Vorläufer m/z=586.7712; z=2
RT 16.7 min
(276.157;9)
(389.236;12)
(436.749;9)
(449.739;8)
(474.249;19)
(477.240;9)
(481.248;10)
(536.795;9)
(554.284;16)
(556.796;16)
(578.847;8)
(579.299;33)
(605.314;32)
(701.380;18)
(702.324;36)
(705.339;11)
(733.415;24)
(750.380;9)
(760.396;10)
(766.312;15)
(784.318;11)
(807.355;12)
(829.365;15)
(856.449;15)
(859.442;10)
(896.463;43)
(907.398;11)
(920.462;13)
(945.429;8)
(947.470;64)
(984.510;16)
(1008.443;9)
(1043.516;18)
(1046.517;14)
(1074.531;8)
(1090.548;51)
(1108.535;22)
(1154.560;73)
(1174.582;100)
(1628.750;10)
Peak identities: y2 (276.157), y3 (389.236), y5 (605.314), y6 (733.415), b6-H2O (766.312), b6 (784.318), y7 (896.463), b8-H2O (1008.443), y8 (1043.516)
Top candidate: EM(+15.99)YKTDLEK (prob. 99%)
Modifications: oxidation on M2; Molecular formula: C50H81N11O19S; Precursor mass error: -13.0 ppm; Cleavages seen: 6 of 8; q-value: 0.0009; Stretches of unproven order: T5-D6, E8-K9

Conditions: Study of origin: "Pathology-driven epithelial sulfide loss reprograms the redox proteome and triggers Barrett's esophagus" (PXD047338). The sample under study is from Homo sapiens. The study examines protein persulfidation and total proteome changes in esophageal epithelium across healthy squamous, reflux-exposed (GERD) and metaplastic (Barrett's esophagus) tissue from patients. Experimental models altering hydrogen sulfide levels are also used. Sample conditions: material: esophageal biopsy. Protein cleavage by trypsin. The measurements were made on timsTOF Pro 2.